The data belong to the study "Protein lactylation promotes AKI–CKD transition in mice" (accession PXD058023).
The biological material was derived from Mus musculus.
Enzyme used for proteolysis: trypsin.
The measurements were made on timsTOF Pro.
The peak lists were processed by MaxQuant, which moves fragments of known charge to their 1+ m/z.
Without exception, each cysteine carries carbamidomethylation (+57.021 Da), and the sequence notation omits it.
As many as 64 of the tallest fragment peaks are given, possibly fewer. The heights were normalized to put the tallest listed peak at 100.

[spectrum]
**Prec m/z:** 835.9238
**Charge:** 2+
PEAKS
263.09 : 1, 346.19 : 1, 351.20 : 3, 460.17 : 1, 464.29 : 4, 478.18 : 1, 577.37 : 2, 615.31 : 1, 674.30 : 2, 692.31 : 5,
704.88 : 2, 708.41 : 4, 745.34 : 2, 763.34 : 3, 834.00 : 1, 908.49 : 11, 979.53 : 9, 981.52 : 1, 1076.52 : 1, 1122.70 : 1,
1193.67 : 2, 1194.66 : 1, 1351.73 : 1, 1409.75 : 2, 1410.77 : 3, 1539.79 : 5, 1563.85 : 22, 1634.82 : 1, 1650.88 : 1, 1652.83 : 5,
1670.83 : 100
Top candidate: MMGSAK(+86.04)AAEMLLFGK
Probability correct: 90%
Monoisotopic mass: 1669.8242 Da | Precursor error: +5.3 ppm | Backbone bonds with an ion: 10 of 14 | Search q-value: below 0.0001 | Source protein: Enoyl-CoA delta isomerase 2 (Eci2, Q9WUR2) | Residues: 287-301 | Organism: Mus musculus | Observed mass: 1669.833 Da | Residues whose order the peaks leave open: S4-A5, A8-E9, F13-K15
Fragment ions: b2 (263.09) | y3 (351.20) | b5-H2O (460.17) | y4 (464.29) | b5 (478.18) | y5 (577.37) | b6-H2O (674.30) | b6 (692.31) | y13²⁺ (704.88) | y6 (708.41) | b7-H2O (745.34) | b7 (763.34) | y8 (908.49) | y9 (979.53) | y10 (1193.67) | y12 (1351.73) | y14 (1539.79) | p (1670.83)